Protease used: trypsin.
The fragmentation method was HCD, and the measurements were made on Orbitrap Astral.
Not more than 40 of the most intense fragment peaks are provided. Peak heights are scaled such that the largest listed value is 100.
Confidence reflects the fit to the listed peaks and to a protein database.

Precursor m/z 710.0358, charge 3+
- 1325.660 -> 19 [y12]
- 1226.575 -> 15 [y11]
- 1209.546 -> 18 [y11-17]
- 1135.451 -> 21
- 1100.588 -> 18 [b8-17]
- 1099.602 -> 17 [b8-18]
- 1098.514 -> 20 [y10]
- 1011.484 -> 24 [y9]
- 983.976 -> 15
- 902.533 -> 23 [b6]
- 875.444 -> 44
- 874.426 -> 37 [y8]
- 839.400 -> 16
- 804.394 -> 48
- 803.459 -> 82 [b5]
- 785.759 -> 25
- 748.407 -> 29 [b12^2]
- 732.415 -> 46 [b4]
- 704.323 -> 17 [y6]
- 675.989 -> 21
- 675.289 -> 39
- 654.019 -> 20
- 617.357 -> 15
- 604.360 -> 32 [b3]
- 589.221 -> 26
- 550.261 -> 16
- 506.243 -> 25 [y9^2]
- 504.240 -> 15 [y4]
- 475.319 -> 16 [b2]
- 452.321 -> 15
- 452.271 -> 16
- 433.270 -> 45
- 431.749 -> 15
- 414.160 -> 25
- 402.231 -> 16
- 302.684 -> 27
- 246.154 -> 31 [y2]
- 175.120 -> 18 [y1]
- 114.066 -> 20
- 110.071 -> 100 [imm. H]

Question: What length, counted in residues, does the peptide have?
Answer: Residues: 17.

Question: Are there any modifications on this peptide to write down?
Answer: Yes, the peptide is modified: a TMTpro tag on the N-terminus.

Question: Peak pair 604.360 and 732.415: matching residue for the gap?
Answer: Observed 128.055, residue mass 128.059, matched to glutamine (Q).

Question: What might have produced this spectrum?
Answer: (+304.21)-GIEQAVQSHAVAEEEAR, 99%

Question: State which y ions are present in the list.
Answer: y1, y2, y4, y6, y8, y9, y10, y11 and y12.

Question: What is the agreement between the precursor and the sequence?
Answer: Theoretical m/z 710.0366; mass error -1.2 ppm.

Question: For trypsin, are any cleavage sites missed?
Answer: None.

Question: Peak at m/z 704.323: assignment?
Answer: At m/z 704.323: y6, corresponding to the last 6 residues (AEEEAR), charge 1+.